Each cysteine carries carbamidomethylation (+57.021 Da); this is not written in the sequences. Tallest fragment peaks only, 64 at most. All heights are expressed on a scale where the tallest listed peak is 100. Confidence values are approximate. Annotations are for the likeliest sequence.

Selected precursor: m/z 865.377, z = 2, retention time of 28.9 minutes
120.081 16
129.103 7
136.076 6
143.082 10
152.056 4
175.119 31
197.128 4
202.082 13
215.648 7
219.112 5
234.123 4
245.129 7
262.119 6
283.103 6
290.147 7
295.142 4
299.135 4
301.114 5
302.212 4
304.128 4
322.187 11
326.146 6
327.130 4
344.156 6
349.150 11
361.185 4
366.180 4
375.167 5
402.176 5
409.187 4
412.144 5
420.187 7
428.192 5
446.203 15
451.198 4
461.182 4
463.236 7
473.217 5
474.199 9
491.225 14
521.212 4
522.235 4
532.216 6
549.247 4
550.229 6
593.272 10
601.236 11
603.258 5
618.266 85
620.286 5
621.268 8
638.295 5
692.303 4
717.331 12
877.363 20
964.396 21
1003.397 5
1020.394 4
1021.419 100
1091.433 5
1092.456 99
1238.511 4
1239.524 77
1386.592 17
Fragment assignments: 1021.419 (y9), 1092.456 (y10), 618.266 (y5), 1239.524 (y11), 175.119 (y1), 964.396 (y8), 877.363 (y7), 1386.592 (y12), 120.081 (imm(F)), 491.225 (b5), 202.082 (int(SN)), 717.331 (y6), 349.150 (int(SNF)), 601.236 (y5-NH3), 143.082 (b2), 474.199 (b5-NH3), 621.268 (b6-NH3), 290.147 (y2), 420.187 (int(ASNF)), 326.146 (b4-H2O), 344.156 (b4), 262.119 (int(NF)), 219.112 (int(FA)), 620.286 (b6-H2O), 473.217 (b5-H2O), 638.295 (b6), 361.185 (y3), 197.128 (int(VP)), 234.123 (int(NF-CO)), 409.187 (int(NFF)), 366.180 (int(FFA)), 521.212 (y4), 327.130 (b4-NH3), 295.142 (int(FF)), 692.303 (b7-NH3)
Matches:
* AASNFFAGSCVPCADR [99%]
Observed mass: 1728.739 Da
Residues the ladder does not order: S3-N4

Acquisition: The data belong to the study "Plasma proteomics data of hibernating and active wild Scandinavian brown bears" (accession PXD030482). The sample was sourced from Ursus arctos arctos. Protein cleavage by trypsin. MS2 spectra: HCD, acquired on Q Exactive HF.